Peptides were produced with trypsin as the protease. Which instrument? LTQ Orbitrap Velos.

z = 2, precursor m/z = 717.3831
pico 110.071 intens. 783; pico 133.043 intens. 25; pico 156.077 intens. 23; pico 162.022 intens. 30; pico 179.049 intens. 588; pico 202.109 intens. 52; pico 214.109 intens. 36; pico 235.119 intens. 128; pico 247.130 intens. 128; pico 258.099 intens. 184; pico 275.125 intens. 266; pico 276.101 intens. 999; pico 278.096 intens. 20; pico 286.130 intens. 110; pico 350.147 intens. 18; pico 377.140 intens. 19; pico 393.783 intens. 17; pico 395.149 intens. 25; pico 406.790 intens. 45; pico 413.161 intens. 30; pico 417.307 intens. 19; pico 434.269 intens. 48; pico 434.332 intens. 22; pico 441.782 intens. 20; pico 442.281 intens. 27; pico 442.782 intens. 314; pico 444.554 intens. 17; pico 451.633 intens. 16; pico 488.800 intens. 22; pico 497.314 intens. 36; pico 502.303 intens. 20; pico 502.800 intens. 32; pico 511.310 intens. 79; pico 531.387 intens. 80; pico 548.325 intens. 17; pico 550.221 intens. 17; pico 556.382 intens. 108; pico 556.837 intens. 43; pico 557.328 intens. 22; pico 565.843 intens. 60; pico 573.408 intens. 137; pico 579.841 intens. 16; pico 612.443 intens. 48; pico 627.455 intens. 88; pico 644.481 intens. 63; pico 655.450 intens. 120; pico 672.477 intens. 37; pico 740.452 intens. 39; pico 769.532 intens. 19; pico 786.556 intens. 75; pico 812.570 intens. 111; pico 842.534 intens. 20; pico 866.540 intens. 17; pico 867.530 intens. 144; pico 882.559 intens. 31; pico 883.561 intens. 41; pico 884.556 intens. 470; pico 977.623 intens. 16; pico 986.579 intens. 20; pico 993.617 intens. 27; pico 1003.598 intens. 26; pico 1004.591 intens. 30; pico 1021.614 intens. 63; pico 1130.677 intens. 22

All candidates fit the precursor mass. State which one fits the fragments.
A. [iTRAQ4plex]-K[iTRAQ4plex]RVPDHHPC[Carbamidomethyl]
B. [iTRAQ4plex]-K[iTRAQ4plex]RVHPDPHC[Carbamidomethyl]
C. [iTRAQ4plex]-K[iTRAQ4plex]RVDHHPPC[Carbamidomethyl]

Candidate A. Per candidate, the matched b and y ions number 13 for A, 7 for B and 6 for C.

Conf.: 90%
Matched peaks:
179.049  y1
276.101  y2
413.161  y3
550.221  y4
417.307  b1
573.408  b2
672.477  b3
769.532  b4
884.556  b5
442.782  b5^2
1021.614  b6
511.310  b6^2
579.841  b7^2
395.149  y3-H2O
556.382  b2-NH3
655.450  b3-NH3
866.540  b5-H2O
867.530  b5-NH3
434.269  b5-NH3^2
1003.598  b6-H2O
1004.591  b6-NH3
502.303  b6-H2O^2
502.800  b6-NH3^2
644.481  a3
993.617  a6
235.119  internal HP
247.130  internal HH-CO
275.125  internal HH
350.147  internal PDH
110.071  imm(H)
133.043  imm(C(cam))